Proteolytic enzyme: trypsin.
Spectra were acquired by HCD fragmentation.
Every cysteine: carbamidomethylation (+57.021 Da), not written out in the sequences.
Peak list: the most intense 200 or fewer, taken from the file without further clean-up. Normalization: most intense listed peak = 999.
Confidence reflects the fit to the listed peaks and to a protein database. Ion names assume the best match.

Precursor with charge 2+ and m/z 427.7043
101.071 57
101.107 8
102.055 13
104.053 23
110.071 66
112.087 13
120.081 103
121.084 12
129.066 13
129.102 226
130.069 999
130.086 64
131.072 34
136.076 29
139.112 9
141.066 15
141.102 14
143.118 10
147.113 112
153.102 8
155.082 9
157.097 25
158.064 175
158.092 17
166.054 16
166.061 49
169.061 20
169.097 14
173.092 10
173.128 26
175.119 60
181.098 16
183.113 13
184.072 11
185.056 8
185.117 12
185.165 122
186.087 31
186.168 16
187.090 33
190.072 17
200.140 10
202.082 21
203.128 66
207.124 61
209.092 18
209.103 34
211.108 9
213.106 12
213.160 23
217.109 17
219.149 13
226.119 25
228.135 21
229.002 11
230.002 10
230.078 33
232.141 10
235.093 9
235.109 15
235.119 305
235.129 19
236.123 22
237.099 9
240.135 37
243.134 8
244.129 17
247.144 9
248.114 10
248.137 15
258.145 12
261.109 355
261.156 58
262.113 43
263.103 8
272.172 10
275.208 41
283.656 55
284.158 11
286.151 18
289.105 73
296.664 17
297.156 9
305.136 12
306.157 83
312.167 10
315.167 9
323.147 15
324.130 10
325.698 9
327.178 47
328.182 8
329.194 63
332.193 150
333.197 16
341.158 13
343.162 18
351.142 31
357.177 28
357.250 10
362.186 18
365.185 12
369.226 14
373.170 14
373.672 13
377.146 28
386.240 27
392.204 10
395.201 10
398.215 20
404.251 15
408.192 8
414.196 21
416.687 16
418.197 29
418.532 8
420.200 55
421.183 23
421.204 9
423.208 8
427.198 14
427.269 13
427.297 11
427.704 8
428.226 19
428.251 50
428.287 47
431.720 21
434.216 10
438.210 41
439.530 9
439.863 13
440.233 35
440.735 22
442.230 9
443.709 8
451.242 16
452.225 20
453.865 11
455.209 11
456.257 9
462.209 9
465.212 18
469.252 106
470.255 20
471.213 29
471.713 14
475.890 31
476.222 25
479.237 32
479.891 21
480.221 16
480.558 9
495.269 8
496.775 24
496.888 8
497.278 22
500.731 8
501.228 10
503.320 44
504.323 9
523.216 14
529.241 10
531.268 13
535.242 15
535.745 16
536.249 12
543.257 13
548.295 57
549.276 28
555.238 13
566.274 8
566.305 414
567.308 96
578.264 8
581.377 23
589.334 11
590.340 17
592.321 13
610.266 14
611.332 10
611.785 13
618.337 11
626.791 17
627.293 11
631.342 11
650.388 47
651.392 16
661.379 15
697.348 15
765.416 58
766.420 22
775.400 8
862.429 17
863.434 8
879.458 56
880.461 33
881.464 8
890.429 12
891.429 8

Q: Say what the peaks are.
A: y1 at 147.11, y2 at 261.16, y3 at 332.19, y4 at 469.25, y4++ at 235.13, y5 at 566.31, y5++ at 283.66, y6 at 697.35, b1 at 158.06, b2 at 289.11, b4 at 523.22, y1-H2O at 129.10, y1-NH3 at 130.09, y2-NH3 at 244.13, y3-NH3 at 315.17, y4-H2O at 451.24, y4-NH3 at 452.23, y5-NH3 at 549.28, a1 at 130.07, a2 at 261.11, prec++ at 427.70, internal AN-CO at 158.09, internal AN at 186.09, internal PH-CO at 207.12, internal HA at 209.10, internal PH at 235.12, internal PHA at 306.16, internal HAN at 323.15, internal PHAN at 420.20, imm K at 101.11, imm M at 104.05, imm H at 110.07, a1 iso1 at 131.07, internal PH iso1 at 236.12, a2 iso1 at 262.11, y5++ iso1 at 284.16, y3 iso1 at 333.20, internal PHAN iso1 at 421.20, y4 iso1 at 470.26, y5 iso1 at 567.31

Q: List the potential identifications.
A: (+26)-MMPHANK - high

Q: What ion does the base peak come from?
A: Peak at m/z 130.069, assigned a1: the first residue (M), charge 1+, minus CO.

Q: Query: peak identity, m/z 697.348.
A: You are looking at y6 at m/z 697.348, which corresponds to the last 6 residues (MPHANK), charge 1+.

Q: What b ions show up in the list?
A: b1, b2 and b4.

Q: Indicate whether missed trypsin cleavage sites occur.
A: None were missed.